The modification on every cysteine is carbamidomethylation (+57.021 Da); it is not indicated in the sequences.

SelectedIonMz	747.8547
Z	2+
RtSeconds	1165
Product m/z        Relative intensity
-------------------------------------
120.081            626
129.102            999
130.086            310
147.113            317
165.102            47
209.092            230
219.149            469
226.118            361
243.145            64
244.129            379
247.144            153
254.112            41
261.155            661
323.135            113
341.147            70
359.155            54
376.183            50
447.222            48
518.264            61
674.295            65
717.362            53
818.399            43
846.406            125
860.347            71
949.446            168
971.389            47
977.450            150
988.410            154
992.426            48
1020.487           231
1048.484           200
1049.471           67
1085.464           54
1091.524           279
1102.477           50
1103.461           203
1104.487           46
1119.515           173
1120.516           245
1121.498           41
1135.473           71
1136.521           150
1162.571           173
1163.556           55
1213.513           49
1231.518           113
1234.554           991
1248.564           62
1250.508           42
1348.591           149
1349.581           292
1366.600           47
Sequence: VFQGEREMAADNK
How sure: very high
Elemental formula: C62H99N19O22S
Theoretical neutral mass: 1493.6933 Da
Error: +1.0 ppm
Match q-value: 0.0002
Neutral mass: 1493.695 Da
Residues whose order the peaks leave open: V1-F2, G4-R6
Peak labels:
147.11  y1
261.16  y2
376.18  y3
447.22  y4
518.26  y5
1120.52  y10
1248.56  y11
247.14  b2
717.36  b6
846.41  b7
977.45  b8
1048.48  b9
1119.52  b10
1234.55  b11
1348.59  b12
129.10  y1-H2O
130.09  y1-NH3
243.15  y2-H2O
244.13  y2-NH3
359.16  y3-NH3
1103.46  y10-NH3
1231.52  y11-NH3
1102.48  b10-NH3
219.15  a2
1020.49  a9
1091.52  a10
120.08  imm(F)

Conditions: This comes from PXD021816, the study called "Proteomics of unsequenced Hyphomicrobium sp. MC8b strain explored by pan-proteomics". The sample was obtained from Hyphomicrobium sp. MC8b. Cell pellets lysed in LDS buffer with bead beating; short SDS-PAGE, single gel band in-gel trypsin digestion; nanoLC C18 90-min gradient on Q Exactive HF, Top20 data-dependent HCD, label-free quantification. The proteins underwent trypsin digestion. The instrument in this experiment was Q Exactive HF.